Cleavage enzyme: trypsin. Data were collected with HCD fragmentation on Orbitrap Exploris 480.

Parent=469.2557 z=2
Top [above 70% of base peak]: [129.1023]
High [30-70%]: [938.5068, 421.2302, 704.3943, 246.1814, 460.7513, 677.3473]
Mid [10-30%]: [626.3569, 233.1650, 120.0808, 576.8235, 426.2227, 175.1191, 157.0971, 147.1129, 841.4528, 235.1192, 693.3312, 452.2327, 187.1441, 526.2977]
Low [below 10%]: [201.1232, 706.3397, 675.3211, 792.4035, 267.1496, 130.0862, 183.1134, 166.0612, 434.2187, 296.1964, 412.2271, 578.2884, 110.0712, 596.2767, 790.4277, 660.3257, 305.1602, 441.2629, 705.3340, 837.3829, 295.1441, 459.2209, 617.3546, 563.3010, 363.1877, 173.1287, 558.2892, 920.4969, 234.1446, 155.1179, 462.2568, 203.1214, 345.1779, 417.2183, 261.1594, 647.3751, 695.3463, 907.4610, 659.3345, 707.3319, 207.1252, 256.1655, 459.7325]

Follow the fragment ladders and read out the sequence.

Precursor at m/z 469.2557 and 2+, hence neutral mass 936.497 Da.

y ions read from the C-terminal end; the starting point is water plus a proton (19.018):
y1 147.1129: +128.0951 = K
y2 234.1446: +87.0317 = S
y3 363.1877: +129.0431 = E
y4 462.2568: +99.0691 = V
y5 563.3010: +101.0442 = T
y6 677.3473: +114.0463 = N
y7 790.4277: +113.0804 = L/I
Last y ion to whole peptide (MH+): 147.08 = F

FINTVESK, calculated mass 936.492 Da, is the peptide that was matched. The ladders do not distinguish L from I.

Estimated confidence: almost certain
Fragment matches: 129.1023 (y_1-H2O), 677.3473 (y_6), 233.1650 (a_2), 120.0808 (imm F), 147.1129 (y_1), 130.0862 (y_1-NH3), 790.4277 (y_7), 660.3257 (y_6-NH3), 459.2209 (b_4-NH3), 563.3010 (y_5), 363.1877 (y_3), 558.2892 (b_5-NH3), 234.1446 (y_2), 462.2568 (y_4), 345.1779 (y_3-H2O), 261.1594 (b_2), 659.3345 (y_6-H2O)
Likely co-fragmented peptide: GVVTLPHGTGKDVK (3+), giving 157.0971 (b_2), 246.1814 (y_2), 256.1655 (b_3), 647.3751 (y_6), 704.3943 (y_7), 841.4528 (y_8), 938.5068 (y_9)